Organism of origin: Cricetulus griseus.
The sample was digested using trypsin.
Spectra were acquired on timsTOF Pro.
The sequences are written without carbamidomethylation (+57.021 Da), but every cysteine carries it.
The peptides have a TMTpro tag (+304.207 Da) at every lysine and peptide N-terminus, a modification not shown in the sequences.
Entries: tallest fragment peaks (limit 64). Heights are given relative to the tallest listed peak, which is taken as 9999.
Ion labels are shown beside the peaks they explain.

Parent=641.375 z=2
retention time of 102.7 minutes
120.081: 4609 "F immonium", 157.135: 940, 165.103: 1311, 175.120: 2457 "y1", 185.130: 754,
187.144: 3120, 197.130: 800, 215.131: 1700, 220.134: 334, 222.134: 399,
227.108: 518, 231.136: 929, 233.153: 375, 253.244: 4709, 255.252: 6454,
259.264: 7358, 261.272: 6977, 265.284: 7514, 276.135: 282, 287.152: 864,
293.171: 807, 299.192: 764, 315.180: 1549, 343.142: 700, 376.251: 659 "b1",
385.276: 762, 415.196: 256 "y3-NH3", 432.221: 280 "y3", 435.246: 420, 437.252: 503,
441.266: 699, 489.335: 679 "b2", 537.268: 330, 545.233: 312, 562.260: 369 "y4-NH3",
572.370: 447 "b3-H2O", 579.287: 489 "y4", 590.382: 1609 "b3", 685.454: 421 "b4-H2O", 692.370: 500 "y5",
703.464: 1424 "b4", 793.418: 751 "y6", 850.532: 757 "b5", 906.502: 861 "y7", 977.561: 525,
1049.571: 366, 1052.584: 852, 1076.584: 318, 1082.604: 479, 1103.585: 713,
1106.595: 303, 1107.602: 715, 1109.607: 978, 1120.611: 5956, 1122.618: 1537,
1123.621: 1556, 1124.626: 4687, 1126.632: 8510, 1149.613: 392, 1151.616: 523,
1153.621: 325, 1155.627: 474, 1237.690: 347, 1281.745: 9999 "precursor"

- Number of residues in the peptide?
  The peptide has 8 residues.

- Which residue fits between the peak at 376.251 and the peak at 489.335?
  With a residue mass of 113.084, leucine or isoleucine (L/I) matches the gap of 113.084.

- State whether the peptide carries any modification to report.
  None to report.

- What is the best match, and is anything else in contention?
  AITIFQER
ID confidence: 99%
Competing matches: none

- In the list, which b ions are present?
  b1, b2, b3, b4 and b5.

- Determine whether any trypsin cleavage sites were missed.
  Zero missed sites.

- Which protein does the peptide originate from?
  Glyceraldehyde-3-phosphate dehydrogenase (GAPDH, P17244), residues 71 to 78; the same sequence is also encoded elsewhere (other genes: 19).